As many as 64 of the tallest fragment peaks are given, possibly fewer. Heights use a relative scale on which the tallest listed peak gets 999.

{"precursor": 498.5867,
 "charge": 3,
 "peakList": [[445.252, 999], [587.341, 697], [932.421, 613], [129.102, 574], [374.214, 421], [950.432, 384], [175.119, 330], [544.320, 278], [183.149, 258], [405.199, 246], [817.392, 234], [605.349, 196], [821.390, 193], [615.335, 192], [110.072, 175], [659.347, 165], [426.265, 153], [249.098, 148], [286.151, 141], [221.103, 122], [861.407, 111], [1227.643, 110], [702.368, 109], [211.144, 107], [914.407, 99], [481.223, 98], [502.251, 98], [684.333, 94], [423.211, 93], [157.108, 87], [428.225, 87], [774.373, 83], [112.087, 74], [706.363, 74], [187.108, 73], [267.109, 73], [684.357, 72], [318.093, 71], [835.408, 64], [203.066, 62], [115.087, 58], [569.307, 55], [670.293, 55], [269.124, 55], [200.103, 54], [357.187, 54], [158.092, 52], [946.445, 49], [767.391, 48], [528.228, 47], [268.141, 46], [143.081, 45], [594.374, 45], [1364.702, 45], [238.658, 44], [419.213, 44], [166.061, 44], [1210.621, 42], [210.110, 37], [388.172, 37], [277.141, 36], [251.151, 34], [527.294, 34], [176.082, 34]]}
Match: EHRPISDDVAAQR (confidence 99%)
Modifications: none; Chemical formula: C61H100N22O22; Bond coverage: 10 of 12; Observed mass: 1492.738 Da; Order not fixed by the main ion series: P4-I5, A11-Q12
Identified fragments:
175.119  y1
374.214  y3
445.252  y4
544.320  y5
659.347  y6
774.373  y7
861.407  y8
1227.643  y11
1364.702  y12
267.109  b2
423.211  b3
835.408  b7
950.432  b8
157.108  y1-H2O
158.092  y1-NH3
286.151  y2-NH3
357.187  y3-NH3
428.225  y4-NH3
527.294  y5-NH3
1210.621  y11-NH3
249.098  b2-H2O
405.199  b3-H2O
502.251  b4-H2O
615.335  b5-H2O
702.368  b6-H2O
817.392  b7-H2O
932.421  b8-H2O
115.087  int AA-CO
143.081  int AA
183.149  int PI-CO
200.103  int AQ
203.066  int SD
211.144  int PI
318.093  int SDD
528.228  int PISDD
110.072  imm H
112.087  imm R-NH3

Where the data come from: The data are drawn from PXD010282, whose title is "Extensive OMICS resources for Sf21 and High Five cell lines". Organisms in this study: Spodoptera frugiperda and Trichoplusia ni. Sample details: strain: Sf21; material: cells; extract: tryptic peptides, high pH reversed-phase prefractionated; method: MaxQuant Andromeda peak list, HCD FTMS. Protease: trypsin. Charge deconvolution was applied to those fragments whose charge was readable.